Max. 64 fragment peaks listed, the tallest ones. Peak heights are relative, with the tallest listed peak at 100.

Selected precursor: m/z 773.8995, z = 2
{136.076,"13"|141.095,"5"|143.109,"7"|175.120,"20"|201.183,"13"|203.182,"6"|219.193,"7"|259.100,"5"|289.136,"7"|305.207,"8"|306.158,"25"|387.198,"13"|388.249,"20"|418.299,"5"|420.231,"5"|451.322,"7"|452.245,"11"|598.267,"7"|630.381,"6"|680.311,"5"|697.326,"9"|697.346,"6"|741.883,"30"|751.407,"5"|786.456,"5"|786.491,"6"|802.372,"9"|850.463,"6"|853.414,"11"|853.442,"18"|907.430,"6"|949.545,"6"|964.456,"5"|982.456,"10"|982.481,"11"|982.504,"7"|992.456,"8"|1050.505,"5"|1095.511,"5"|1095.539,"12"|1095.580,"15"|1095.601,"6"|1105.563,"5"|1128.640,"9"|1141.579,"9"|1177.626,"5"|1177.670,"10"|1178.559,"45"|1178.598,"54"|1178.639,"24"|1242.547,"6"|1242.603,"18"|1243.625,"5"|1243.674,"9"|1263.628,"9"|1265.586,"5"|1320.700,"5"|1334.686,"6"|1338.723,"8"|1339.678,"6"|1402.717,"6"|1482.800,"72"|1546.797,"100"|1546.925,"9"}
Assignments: 175.120 (y1) | 306.158 (y2) | 598.267 (y4) | 697.326 (y5) | 853.414 (y7) | 982.456 (y8) | 1095.539 (y9) | 452.245 (b1) | 751.407 (b4) | 850.463 (b5) | 949.545 (b6) | 289.136 (y2-NH3) | 680.311 (y5-NH3) | 964.456 (y8-H2O) | 136.076 (immonium Y)
Putative peptide: (+304.21)-M(+15.99)IEGVVYEMR
How sure: 0.99
Lower-ranked matches: none
Modifications: an iTRAQ 8-plex tag on the N-terminus and oxidation on M1
Molecular formula: C60[13C]7H111N16[15N]O20S2
Matched intensity: 19%
Backbone bonds with an ion: 8 of 9
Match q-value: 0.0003
Species: Felis catus
Neutral mass: 1545.784 Da

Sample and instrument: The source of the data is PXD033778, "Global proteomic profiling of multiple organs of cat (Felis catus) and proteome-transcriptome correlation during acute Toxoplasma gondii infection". Sample source (organism): Felis catus. The sample: time: 7 days post-infection. Digestion protease: trypsin. MS instrument: TripleTOF 5600.